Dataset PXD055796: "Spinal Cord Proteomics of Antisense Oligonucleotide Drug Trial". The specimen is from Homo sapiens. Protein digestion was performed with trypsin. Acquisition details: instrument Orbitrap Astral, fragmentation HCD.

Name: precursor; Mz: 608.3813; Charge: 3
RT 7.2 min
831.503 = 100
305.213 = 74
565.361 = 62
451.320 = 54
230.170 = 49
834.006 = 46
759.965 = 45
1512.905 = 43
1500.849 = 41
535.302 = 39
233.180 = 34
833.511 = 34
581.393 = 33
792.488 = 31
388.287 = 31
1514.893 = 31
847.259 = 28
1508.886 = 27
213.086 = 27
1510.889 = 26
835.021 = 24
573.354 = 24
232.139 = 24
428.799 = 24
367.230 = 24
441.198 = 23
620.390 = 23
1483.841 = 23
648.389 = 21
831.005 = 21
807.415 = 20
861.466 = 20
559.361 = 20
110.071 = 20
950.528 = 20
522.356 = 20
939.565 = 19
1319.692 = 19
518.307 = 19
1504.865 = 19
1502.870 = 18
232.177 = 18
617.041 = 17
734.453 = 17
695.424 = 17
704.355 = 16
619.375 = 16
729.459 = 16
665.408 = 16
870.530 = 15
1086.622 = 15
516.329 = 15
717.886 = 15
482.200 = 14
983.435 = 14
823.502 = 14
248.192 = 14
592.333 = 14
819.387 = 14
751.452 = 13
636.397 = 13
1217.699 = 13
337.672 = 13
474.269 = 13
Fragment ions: 451.320 -> y1 +K[TMTpro], 565.361 -> y2 +N, 792.488 -> y4 +NL, 939.565 -> y5 +F, 1086.622 -> y6 +F, 516.329 -> b3^2+ +[TMTpro]-K[TMTpro]FF, 573.354 -> b4^2+ +N, 535.302 -> y6-NH3^2+, 305.213 -> intact tag
Proposed peptide: [TMTpro]-K[TMTpro]FFNLNK[TMTpro] (very high)
Mods: a TMTpro tag on the N-terminus, a TMTpro tag on K1 and a TMTpro tag on K7 | Theoretical neutral mass: 1822.1287 Da | Intensity explained: 20% | Organism: Homo sapiens | Measured neutral mass: 1822.122 Da